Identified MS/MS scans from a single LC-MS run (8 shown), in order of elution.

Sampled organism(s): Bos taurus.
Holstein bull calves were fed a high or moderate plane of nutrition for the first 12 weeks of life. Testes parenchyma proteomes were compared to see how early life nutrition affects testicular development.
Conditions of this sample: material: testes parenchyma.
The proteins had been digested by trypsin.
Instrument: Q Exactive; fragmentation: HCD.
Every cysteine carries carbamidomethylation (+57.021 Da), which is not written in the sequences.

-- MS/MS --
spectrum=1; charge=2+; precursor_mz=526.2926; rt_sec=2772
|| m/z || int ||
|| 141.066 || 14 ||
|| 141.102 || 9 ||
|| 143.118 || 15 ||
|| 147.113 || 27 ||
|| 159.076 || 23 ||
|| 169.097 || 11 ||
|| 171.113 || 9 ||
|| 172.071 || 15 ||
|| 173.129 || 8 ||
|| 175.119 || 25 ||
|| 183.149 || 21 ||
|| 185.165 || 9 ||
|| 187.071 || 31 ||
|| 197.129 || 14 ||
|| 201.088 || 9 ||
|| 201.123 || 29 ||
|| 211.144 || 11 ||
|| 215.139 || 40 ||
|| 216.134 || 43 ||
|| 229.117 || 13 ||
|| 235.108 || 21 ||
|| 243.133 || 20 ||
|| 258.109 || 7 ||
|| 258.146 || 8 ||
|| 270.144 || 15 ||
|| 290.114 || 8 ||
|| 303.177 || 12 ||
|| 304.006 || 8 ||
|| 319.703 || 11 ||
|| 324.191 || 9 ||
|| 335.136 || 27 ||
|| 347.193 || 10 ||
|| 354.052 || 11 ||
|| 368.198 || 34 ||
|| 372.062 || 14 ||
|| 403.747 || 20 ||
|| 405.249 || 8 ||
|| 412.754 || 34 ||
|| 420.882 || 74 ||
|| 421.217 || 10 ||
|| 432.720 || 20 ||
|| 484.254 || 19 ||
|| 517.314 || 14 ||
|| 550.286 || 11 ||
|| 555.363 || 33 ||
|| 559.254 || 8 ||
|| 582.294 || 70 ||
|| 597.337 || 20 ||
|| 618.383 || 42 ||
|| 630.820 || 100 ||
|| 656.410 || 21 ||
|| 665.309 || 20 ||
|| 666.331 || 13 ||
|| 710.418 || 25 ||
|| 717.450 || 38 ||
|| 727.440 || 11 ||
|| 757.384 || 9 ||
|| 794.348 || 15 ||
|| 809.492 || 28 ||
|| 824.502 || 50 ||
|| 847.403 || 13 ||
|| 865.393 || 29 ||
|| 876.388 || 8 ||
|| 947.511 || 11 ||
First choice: NGYVTVSAIK
Confidence in the match: probable
Fragment assignments: y1 147.113 | b2 172.071 | b3 335.136 | y6 618.383 | y7 717.450

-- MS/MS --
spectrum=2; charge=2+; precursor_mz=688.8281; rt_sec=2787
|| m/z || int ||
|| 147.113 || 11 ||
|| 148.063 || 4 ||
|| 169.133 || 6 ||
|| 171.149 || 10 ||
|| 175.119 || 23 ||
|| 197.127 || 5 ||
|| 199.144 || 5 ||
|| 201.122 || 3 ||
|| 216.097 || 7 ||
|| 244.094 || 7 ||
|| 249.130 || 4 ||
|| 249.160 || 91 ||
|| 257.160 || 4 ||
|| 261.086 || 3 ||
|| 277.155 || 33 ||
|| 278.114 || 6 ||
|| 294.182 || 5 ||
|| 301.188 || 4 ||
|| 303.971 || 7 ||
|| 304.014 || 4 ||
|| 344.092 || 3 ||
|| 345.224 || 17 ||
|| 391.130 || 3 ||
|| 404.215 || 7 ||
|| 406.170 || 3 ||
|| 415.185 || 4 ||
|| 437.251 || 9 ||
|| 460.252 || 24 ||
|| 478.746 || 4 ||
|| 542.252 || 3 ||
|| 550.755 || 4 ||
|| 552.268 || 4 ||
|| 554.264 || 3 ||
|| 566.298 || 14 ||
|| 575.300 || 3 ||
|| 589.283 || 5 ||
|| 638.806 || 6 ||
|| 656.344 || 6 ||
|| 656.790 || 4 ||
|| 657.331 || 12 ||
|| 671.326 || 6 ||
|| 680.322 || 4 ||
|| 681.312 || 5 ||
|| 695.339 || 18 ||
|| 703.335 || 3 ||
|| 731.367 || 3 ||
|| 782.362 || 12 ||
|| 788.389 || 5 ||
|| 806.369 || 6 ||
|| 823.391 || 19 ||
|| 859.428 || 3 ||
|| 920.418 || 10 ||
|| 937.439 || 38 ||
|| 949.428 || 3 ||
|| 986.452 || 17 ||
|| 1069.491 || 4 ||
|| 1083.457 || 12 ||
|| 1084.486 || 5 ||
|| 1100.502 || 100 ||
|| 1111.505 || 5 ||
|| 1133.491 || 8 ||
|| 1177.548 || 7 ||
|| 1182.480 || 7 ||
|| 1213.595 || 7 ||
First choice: YIYNQEEYVR
Confidence in the match: confident
Fragment assignments: y1 175.119 | a2 249.160 | y2-NH3 257.160 | b2 277.155 | internal-YN 278.114 | internal-YNQ 406.170 | y3 437.251 | y8^2 550.755 | b4 554.264 | y4 566.298 | precursor-NH3^2 680.322 | y5 695.339 | y6-NH3 806.369 | y6 823.391 | y7-NH3 920.418 | y7 937.439 | y8 1100.502 | y9 1213.595

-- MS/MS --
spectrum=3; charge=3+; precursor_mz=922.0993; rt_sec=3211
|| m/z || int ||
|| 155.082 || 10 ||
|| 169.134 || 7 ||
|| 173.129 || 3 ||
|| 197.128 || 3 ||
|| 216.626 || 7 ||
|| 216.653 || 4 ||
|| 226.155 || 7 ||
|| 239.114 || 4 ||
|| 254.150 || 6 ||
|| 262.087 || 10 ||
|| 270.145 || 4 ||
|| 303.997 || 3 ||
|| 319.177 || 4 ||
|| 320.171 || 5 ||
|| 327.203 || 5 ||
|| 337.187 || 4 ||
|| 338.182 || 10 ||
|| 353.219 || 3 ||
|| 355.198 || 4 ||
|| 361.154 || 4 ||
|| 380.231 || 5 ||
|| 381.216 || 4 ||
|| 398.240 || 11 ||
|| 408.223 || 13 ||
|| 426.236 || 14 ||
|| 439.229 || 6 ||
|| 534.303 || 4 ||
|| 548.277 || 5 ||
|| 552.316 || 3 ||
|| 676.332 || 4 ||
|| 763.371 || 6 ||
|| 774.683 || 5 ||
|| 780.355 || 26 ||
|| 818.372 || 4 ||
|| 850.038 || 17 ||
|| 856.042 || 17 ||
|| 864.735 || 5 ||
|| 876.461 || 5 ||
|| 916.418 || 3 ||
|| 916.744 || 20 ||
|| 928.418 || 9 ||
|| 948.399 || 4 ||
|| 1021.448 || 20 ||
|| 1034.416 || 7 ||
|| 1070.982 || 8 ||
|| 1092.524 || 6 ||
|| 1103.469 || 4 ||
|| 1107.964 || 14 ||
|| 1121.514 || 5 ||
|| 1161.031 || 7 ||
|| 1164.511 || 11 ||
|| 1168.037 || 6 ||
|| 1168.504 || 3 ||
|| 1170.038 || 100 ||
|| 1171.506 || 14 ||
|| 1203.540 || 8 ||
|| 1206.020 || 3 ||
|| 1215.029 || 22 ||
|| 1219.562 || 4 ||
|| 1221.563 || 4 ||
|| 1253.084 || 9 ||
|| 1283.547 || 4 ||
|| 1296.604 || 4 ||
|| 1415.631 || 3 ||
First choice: ATGPVPTVGEGYGYGHESELSQGSSAAR
Confidence in the match: confident
Fragment assignments: b2-H2O 155.082 | internal-PV-CO 169.134 | internal-PV 197.128 | internal-GPV 254.150 | internal-TGPV 355.198 | a5 398.240 | b5-H2O 408.223 | b5 426.236 | y6 548.277 | y7 676.332 | y8 763.371 | y16^2 818.372 | y26^3 864.735 | y9 876.461 | precursor-NH3^3 916.418 | y18^2 928.418 | y20^2 1021.448 | y21^2 1070.982 | y11 1092.524 | y22^2 1121.514 | y23-H2O^2 1161.031 | y23^2 1170.038 | y12-H2O 1203.540 | y24^2 1219.562 | y12 1221.563 | y26^2 1296.604 | y14 1415.631

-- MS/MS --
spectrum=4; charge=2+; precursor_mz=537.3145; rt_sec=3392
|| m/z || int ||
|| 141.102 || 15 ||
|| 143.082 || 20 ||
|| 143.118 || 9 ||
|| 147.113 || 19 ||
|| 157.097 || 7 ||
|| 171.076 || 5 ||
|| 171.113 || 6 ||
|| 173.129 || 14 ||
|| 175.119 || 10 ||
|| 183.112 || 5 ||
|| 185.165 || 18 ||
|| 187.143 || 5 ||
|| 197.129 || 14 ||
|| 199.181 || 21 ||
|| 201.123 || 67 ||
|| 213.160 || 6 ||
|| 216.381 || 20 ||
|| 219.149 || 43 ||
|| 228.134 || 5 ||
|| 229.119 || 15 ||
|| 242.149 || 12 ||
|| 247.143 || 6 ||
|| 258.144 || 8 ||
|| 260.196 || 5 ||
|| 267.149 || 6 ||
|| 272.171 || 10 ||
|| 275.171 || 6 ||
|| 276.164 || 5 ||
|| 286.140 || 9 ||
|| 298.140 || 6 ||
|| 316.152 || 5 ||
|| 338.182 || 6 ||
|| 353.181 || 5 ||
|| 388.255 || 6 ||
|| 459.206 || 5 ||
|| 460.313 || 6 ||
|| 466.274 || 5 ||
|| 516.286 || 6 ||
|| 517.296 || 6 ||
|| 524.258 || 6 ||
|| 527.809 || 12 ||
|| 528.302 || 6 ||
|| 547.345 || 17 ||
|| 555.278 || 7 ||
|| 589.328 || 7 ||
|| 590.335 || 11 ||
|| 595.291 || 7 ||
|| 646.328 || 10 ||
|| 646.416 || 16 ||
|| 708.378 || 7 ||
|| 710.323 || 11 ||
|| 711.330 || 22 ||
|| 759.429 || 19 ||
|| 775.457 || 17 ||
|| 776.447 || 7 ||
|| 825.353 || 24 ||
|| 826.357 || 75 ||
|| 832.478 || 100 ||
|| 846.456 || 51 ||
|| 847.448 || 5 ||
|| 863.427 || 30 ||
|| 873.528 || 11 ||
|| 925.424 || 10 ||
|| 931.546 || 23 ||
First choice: AAVGEVSSIIK
Confidence in the match: confident
Fragment assignments: b2 143.082 | y1 147.113 | internal-AVG 228.134 | b3 242.149 | y2 260.196 | internal-VGE 286.140 | y4 460.313 | y9^2 466.274 | y5 547.345 | y6 646.416 | y7 775.457 | y8 832.478 | y9 931.546
Probably mixed in: DLSLEEIQK [z=2] - b2 229.119 | y2 275.171 | b3 316.152 | y3 388.255 | y4 517.296 | y6 759.429 | y7 846.456

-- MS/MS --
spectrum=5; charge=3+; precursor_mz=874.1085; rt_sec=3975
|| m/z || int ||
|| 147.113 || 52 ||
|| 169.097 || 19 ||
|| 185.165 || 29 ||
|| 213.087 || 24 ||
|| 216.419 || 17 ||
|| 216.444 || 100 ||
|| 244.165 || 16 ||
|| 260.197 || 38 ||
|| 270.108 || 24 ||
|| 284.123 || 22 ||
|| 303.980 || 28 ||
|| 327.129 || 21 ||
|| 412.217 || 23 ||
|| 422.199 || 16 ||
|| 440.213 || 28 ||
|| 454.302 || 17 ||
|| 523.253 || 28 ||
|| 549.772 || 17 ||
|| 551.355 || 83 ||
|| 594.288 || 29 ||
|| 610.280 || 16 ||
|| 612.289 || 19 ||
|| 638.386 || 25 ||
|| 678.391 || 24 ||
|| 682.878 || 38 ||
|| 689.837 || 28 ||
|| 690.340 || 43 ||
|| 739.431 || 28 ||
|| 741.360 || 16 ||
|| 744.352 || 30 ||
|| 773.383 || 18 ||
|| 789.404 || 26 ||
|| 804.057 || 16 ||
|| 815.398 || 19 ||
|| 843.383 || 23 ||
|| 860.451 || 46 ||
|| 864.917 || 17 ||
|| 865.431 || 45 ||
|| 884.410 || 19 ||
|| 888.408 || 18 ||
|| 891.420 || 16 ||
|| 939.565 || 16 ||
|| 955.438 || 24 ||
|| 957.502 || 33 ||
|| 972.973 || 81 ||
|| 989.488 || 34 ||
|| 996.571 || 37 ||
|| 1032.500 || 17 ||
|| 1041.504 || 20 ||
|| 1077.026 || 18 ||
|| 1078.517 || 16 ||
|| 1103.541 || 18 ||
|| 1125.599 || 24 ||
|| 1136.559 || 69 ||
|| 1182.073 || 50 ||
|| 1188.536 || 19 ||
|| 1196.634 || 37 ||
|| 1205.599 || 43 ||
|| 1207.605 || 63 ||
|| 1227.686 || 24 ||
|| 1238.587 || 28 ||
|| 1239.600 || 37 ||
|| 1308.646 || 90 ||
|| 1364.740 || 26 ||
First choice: DAASATQVASAPDAPAAEGSLTSPPPLK
Confidence in the match: probable
Fragment assignments: y1 147.113 | y2 260.197 | internal-APD 284.123 | b4-H2O 327.129 | y4 454.302 | internal-PDAPAA 523.253 | y5 551.355 | y6 638.386 | y14^2 682.878 | y7 739.431 | b8 744.352 | b10-H2O 884.410 | y10 996.571 | y14 1364.740

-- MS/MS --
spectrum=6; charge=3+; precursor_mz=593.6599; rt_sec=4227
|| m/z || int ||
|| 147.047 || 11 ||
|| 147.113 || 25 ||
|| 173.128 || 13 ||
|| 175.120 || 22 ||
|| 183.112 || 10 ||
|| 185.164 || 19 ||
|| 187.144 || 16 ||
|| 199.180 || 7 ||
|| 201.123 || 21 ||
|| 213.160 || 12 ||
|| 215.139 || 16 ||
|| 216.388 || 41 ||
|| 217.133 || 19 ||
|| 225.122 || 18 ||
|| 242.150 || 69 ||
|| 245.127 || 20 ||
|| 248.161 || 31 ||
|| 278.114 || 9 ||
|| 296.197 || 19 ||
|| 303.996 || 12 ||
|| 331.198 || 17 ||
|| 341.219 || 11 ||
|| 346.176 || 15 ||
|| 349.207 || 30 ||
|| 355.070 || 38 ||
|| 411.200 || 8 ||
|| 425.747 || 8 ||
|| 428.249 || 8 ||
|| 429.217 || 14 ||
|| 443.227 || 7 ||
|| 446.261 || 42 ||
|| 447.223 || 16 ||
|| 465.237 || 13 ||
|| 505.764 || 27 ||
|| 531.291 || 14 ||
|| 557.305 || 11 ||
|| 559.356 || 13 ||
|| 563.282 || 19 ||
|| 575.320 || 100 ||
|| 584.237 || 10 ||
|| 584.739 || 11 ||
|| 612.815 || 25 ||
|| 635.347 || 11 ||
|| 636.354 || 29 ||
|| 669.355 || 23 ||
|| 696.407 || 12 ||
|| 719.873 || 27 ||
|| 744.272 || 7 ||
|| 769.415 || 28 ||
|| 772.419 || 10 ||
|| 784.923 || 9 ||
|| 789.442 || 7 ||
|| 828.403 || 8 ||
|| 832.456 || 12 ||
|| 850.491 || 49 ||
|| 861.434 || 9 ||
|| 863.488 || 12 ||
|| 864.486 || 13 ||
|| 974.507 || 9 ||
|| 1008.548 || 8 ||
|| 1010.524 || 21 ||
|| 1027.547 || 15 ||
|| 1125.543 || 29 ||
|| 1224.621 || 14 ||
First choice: LQVTLVDCPGHASLIR
Confidence in the match: confident
Fragment assignments: y1 175.120 | b2-NH3 225.122 | b2 242.150 | b3 341.219 | y8^2 425.747 | y9^2 505.764 | y5 559.356 | y10^2 563.282 | y11^2 612.815 | y12^2 669.355 | y6 696.407 | y13^2 719.873 | y14^2 769.415 | y8 850.491 | y9 1010.524 | y10 1125.543 | y11 1224.621

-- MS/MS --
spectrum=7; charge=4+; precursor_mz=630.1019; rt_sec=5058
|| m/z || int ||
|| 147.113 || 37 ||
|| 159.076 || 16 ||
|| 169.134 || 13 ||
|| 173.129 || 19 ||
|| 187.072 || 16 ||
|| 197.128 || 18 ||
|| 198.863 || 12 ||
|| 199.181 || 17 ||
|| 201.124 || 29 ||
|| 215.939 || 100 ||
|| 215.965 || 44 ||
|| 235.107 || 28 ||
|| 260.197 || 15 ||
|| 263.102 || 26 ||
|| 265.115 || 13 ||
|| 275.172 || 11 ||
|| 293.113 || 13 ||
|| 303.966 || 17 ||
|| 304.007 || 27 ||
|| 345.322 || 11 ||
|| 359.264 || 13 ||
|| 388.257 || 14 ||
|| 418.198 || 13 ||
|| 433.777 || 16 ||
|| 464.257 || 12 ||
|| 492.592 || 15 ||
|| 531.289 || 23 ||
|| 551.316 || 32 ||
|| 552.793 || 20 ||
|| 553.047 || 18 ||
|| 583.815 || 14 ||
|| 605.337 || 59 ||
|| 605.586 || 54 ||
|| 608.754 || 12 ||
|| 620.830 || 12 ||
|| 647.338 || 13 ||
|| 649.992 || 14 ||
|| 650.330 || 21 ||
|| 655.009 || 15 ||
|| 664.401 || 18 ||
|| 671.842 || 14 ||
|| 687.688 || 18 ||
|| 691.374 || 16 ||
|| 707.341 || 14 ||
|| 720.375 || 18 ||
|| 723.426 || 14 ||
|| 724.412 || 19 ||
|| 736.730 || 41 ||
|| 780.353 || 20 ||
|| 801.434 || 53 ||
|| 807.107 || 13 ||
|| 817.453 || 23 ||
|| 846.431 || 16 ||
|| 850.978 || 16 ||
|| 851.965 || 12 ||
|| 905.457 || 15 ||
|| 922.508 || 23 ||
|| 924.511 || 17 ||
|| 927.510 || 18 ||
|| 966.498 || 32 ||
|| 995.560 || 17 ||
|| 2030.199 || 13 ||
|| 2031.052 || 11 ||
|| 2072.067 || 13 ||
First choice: VPIHDIAAVSYVRDDASHLVVLK
Confidence in the match: probable
Fragment assignments: y1 147.113 | a2 169.134 | b2 197.128 | y2 260.197 | y3 359.264 | y8^2 433.777 | b11^2 583.815 | y22^4 605.337 | y22^4 isotope 605.586 | b20^3 720.375 | y20^3 736.730 | y14^2 801.434 | b8 817.453 | y15^2 850.978 | b17^2 905.457

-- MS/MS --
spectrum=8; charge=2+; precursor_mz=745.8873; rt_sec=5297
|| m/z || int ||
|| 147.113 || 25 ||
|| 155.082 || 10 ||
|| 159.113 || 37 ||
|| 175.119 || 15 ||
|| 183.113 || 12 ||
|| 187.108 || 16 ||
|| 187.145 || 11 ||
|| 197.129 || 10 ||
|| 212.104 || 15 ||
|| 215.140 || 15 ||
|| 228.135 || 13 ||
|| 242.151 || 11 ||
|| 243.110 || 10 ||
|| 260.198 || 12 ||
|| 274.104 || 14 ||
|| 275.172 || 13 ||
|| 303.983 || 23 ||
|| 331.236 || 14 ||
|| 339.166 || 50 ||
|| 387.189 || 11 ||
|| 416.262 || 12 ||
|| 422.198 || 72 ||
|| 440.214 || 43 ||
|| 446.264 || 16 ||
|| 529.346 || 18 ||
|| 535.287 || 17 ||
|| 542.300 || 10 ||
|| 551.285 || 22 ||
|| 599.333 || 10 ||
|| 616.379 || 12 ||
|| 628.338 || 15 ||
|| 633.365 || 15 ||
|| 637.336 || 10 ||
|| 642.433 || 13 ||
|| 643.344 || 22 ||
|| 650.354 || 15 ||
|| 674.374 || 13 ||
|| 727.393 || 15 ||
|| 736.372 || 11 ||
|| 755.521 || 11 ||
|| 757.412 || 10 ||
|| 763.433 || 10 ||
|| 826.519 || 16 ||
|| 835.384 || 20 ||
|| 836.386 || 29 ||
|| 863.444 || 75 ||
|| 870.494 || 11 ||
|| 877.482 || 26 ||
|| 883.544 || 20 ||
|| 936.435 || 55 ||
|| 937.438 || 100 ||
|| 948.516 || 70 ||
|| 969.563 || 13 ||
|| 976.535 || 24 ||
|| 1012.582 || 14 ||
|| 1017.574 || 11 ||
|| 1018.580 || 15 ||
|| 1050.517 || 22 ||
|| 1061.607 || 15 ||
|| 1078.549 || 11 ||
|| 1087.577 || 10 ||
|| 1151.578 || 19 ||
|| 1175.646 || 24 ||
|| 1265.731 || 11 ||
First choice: GSELQLPFQACLK
Confidence in the match: probable
Fragment assignments: y1 147.113 | y2 260.198 | b3 274.104 | b4 387.189 | b6 628.338 | y7 863.444 | y8 976.535 | y9-NH3 1087.577
Probably mixed in: SVQNLANLVEFGAK [z=2] - b2 187.108 | y3 275.172 | b5 542.300 | y5 551.285 | y6 650.354 | y7 763.433 | y8 877.482 | y9 948.516 | y10 1061.607 | y11 1175.646